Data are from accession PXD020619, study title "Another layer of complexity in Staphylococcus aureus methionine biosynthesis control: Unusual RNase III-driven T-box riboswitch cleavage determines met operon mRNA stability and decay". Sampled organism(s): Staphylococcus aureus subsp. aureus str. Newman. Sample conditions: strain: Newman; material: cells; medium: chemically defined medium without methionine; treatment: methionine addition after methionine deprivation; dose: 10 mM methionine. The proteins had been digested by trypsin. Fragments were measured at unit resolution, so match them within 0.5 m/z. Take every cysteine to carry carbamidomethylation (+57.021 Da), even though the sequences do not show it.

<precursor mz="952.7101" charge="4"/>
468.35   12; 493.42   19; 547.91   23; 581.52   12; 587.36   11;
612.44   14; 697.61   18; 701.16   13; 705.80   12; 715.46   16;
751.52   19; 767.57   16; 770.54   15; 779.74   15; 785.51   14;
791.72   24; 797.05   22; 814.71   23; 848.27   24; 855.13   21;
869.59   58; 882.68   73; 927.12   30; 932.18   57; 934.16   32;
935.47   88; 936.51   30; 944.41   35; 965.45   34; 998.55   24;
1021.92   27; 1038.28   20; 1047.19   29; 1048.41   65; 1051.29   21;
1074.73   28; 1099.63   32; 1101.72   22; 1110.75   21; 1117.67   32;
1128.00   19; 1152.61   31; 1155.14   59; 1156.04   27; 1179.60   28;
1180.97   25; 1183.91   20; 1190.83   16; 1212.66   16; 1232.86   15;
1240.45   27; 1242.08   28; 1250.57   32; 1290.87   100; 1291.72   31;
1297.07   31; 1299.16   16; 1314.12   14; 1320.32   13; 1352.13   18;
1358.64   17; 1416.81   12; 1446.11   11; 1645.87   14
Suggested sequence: AAEESREQIEDAIQGADMVFVTSGMGGGTGTGAAPVVAK
Est. probability: 60%
Alternative assignments: something else [40%]
Peak annotations:
b15++ 814.71
y20++ 882.68
y25-H2O++ 1110.75
y26++ 1183.91